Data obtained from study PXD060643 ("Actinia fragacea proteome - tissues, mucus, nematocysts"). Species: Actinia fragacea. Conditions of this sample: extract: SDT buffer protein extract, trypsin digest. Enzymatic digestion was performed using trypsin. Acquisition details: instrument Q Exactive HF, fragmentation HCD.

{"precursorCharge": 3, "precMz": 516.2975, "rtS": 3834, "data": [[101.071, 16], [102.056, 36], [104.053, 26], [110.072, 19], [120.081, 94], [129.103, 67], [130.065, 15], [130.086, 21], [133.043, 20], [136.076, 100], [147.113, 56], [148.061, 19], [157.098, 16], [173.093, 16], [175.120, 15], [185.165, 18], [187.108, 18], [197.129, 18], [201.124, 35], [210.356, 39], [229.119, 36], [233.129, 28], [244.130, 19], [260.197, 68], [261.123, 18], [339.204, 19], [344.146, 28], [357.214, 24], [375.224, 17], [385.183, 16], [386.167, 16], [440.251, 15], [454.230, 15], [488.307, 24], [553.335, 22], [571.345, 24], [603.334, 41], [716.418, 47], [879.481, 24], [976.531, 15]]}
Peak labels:
136.076  imm. Y
260.197  y2
129.103  y1-H2O
147.113  y1
716.418  y6
603.334  y5
229.119  internal LD
201.124  internal LD-CO
344.146  internal DLD
233.129  internal PY-CO
357.214  b3
488.307  y4
571.345  b5
879.481  y7
553.335  b5-H2O
130.086  y1-NH3
339.204  b3-H2O
244.130  b2
261.123  internal PY
375.224  y3
976.531  y8
Peptide: DKLITPYLDLDIK 99%
Calculated mass: 1545.8654 Da; Precursor mass error: +3.4 ppm; Matched intensity: 62%; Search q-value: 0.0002; Protein: Isocitrate dehydrogenase [NADP] (LOC116303639, A0A6P8IQ88); Protein positions: 66-78; Observed mass: 1545.871 Da